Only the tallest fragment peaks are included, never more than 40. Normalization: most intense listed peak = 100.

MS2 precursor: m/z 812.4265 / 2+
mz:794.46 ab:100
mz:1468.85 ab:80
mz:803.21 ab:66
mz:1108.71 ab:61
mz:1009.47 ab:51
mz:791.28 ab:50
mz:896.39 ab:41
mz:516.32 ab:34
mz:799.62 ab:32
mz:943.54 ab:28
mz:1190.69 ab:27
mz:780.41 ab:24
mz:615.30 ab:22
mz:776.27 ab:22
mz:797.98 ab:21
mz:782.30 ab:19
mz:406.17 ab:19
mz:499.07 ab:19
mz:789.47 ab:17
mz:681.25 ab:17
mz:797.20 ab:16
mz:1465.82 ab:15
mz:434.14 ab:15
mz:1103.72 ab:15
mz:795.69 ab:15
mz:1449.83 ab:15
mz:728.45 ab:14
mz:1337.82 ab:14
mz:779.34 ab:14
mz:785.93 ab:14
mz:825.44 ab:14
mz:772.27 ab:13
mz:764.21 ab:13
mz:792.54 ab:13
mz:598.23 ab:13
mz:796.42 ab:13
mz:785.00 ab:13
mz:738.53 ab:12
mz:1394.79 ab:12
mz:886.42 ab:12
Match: (+229.16)-GFSC(+57.02)GSAIVGGGK(+42.01)R (confidence 99%)
Elemental formula: C66[13C]4H115N20[15N]O21S
Theoretical neutral mass: 1622.8402 Da
Precursor mass error: -1.1 ppm
Share of listed intensity explained: 51%
Bond coverage: 10 of 13
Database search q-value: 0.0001
Source protein: Keratin, type II cytoskeletal 4 (KRT4, P19013)
Residues: 14-27
Taxon: Homo sapiens
Residues whose order the peaks leave open: G10-K13
Peak labels: 406.17 a2 | 434.14 b2 | 516.32 y5 | 598.23 y6-NH3 | 615.30 y6 | 681.25 b4 | 728.45 y7 | 738.53 b5 | 799.62 y8 | 803.21 parent-H2O++ | 825.44 b6 | 886.42 y9 | 896.39 b7 | 943.54 y10 | 1009.47 b8 | 1103.72 y11 | 1108.71 b9 | 1190.69 y12 | 1337.82 y13 | 1449.83 b13

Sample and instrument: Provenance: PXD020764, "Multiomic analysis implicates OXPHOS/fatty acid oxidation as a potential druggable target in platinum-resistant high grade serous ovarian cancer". Source species: Homo sapiens. Recorded for this sample: material: cells; health: high grade serous ovarian cancer; extract: acetyl-lysine peptide enrichment (acetylome); multiplexed conditions: cell line pairs (platinum-sensitive and resistant), carboplatin 8 h, 24 h or vehicle, plus bridge channel. Proteolysis: trypsin. MS2 spectra: CID, acquired on Orbitrap Fusion. The fragment scans are low resolution (about ±0.5 m/z).